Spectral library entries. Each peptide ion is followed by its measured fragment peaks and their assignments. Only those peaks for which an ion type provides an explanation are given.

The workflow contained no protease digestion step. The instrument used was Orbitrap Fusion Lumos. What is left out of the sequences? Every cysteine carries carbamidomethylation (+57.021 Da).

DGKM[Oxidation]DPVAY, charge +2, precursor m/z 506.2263
mz[136.0750]=27.6 [imm(Y)]  mz[169.1330]=8.5 [int PV-CO]  mz[182.0810]=100.0 [y(1)]  mz[197.1280]=2.8 [int PV]  mz[253.1170]=64.4 [y(2)]  mz[283.1390]=3.3 [b(3)-H2O]
mz[301.1490]=6.6 [b(3)]  mz[384.1890]=2.8 [b(4)-CH4SO]  mz[448.1850]=9.1 [b(4)]  mz[449.2380]=2.7 [y(4)]  mz[459.1890]=5.8 [int M[Oxidation]DPV]  mz[499.2130]=11.3 [b(5)-CH4SO]
mz[545.2000]=16.5 [b(5)-H2O]  mz[563.2110]=72.5 [b(5)]  mz[596.2660]=13.0 [b(6)-CH4SO]  mz[632.2680]=3.0 [a(6)]  mz[642.2520]=8.4 [b(6)-H2O]  mz[660.2640]=63.5 [b(6)]
mz[695.3340]=29.3 [b(7)-CH4SO]  mz[741.3220]=10.6 [b(7)-H2O]  mz[759.3320]=86.8 [b(7)]  mz[766.3710]=18.3 [b(8)-CH4SO]  mz[802.3720]=19.0 [a(8)]  mz[812.3590]=6.7 [b(8)-H2O]
mz[830.3690]=45.6 [b(8)]
Assignment confidence: 0.99

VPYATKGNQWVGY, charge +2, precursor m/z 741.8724
mz[136.0753]=25.2 [imm(Y)]  mz[159.0914]=34.9 [imm(W)]  mz[169.1333]=19.7 [a(2)]  mz[182.0808]=21.7 [y(1)]  mz[197.1280]=22.7 [b(2)]  mz[233.1279]=12.3 [int PY-CO]
mz[239.1020]=26.1 [y(2)]  mz[261.1227]=10.2 [int PY]  mz[332.1602]=8.2 [int PYA]  mz[338.1702]=11.2 [y(3)]  mz[360.1906]=8.9 [b(3)]  mz[431.2271]=7.8 [b(4)]
mz[532.2755]=8.1 [b(5)]  mz[561.3050]=7.9 [int PYATK]  mz[692.3376]=9.6 [y(12)++]  mz[831.4351]=9.9 [b(8)]  mz[942.4730]=6.4 [b(9)-NH3]  mz[951.4646]=9.3 [y(8)]
mz[959.4929]=36.4 [b(9)]  mz[1052.5150]=15.8 [y(9)]  mz[1117.5782]=76.0 [a(10)]  mz[1123.5450]=20.4 [y(10)]  mz[1128.5465]=54.2 [b(10)-NH3]  mz[1145.5712]=100.0 [b(10)]
mz[1216.6431]=24.6 [a(11)]  mz[1227.6154]=18.4 [b(11)-NH3]  mz[1244.6381]=18.2 [b(11)]  mz[1286.6128]=27.3 [y(11)]  mz[1287.6158]=28.9 [y(11) iso1]  mz[1366.6458]=7.0 [y(12)-NH3]
Assignment confidence: 0.99

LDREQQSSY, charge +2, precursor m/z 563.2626
mz[101.0708]=6.4 [imm(Q)]  mz[102.0547]=10.1 [imm(E)]  mz[136.0754]=25.9 [imm(Y)]  mz[147.0759]=6.0 [int SS-CO]  mz[157.0606]=3.9 [int SS-H2O]  mz[175.0708]=9.6 [int SS]
mz[182.0806]=59.9 [y(1)]  mz[201.1229]=3.6 [a(2)]  mz[229.1167]=4.0 [b(2)]  mz[240.0973]=4.6 [int EQ-H2O]  mz[251.1013]=5.3 [y(2)-H2O]  mz[258.1071]=3.4 [int EQ]
mz[269.1122]=45.8 [y(2)]  mz[321.6624]=6.1 [b(5)++]  mz[356.1446]=6.5 [y(3)]  mz[377.1782]=3.5 [b(6)-NH3++]  mz[385.2183]=4.5 [b(3)]  mz[466.1915]=3.8 [y(4)-H2O]
mz[486.2663]=3.3 [a(4)]  mz[514.2626]=10.7 [b(4)]  mz[614.3210]=6.9 [a(5)]  mz[624.3073]=3.0 [b(5)-H2O]  mz[642.3184]=46.0 [b(5)]  mz[742.3812]=31.8 [a(6)]
mz[753.3508]=3.5 [b(6)-NH3]  mz[770.3768]=100.0 [b(6)]  mz[829.4111]=32.5 [a(7)]  mz[839.3996]=37.4 [b(7)-H2O]  mz[840.3878]=9.9 [b(7)-NH3]  mz[857.4082]=85.8 [b(7)]
mz[897.4048]=5.1 [y(7)]  mz[916.4446]=26.0 [a(8)]  mz[926.4297]=25.7 [b(8)-H2O]  mz[944.4402]=68.2 [b(8)]  mz[1012.4296]=12.3 [y(8)]
Assignment confidence: 0.99